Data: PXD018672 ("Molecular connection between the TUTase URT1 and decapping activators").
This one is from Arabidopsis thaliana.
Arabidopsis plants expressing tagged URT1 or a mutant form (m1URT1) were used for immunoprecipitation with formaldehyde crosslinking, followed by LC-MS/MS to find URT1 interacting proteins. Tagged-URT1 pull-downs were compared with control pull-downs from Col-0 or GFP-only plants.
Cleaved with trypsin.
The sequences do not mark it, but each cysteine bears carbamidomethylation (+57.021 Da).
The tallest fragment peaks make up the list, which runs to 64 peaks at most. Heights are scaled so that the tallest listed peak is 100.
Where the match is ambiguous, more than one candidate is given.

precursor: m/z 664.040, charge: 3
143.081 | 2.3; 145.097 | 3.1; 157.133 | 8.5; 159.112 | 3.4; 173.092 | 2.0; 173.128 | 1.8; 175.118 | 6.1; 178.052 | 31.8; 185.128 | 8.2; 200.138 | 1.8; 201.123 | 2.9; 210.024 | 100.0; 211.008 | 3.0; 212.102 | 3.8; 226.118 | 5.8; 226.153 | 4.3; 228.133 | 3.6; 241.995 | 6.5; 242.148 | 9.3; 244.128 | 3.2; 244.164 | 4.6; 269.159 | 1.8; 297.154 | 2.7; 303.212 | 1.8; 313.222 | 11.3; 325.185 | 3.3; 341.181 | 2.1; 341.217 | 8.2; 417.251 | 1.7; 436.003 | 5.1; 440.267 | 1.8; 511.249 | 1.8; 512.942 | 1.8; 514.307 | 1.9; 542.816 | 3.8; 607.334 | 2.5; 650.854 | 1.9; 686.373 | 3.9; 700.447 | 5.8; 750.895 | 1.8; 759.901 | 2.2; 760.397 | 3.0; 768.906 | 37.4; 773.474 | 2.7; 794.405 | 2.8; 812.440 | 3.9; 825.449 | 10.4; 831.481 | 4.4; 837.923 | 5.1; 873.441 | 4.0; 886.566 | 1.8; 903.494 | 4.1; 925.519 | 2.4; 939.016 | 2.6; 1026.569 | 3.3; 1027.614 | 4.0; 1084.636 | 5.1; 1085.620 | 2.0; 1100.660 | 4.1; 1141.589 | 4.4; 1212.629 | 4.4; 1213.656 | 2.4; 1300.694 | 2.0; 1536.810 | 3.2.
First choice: LAGVIPNLADTVEKEHKR 99%
Formula: C87H148N26O27; Share of listed intensity explained: 35%; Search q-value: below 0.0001; Precursor neutral mass: 1989.098 Da
Peak identities: y13^2 at 768.906; a4 at 313.222; y14^2 at 825.449; b3 at 242.148; a2 at 157.133; b4 at 341.217; b2 at 185.128; y1 at 175.118; y9 at 1141.589; y10 at 1212.629; y16^2 at 903.494; internal AGV at 228.133; internal IPN at 325.185; y8 at 1026.569; y13 at 1536.810; y13-17^2 at 760.397; y17^2 at 939.016; y7 at 925.519; y13-18^2 at 759.901; y2 at 303.212; y3 at 440.267; internal PNLAD at 511.249